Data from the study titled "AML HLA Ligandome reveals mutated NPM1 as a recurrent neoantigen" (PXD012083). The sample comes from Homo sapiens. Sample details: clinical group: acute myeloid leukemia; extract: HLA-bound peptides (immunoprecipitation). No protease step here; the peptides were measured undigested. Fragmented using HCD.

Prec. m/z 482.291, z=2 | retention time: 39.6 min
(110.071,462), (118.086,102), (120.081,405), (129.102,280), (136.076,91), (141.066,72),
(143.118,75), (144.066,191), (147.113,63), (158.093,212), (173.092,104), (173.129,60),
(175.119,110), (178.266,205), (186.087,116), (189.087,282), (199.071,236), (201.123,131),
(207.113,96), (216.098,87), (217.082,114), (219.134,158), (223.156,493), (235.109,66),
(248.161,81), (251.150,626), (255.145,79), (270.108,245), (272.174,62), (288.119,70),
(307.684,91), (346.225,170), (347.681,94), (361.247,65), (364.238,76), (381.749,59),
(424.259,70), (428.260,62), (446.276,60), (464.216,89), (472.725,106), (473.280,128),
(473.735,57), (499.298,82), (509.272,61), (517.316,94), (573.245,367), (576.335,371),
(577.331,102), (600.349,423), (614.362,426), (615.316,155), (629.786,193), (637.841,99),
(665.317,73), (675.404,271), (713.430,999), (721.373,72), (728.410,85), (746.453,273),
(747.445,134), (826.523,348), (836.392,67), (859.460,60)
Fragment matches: 175.119 = y1 +R, 272.174 = y2 +P, 428.260 = y4 +GV, 499.298 = y5 +A, 600.349 = y6 +T, 713.430 = y7 +I, 826.523 = y8 +L, 251.150 = b2 +HL, 364.238 = b3 +I, 158.093 = y1-NH3, 255.145 = y2-NH3, 346.225 = b3-H2O, 223.156 = a2, 473.280 = precursor-H2O^2, 110.071 = imm. H
Putative IDs:
1) HLITAGVPR, probability 99%
Mods: none
Monoisotopic mass: 962.5661 Da
Share of listed intensity explained: 38%
Cleavages seen: 7 of 8
Protein match: Rho GTPase-activating protein 11A (ARHGAP11A, Q6P4F7)
Organism: Homo sapiens
Neutral mass: 962.567 Da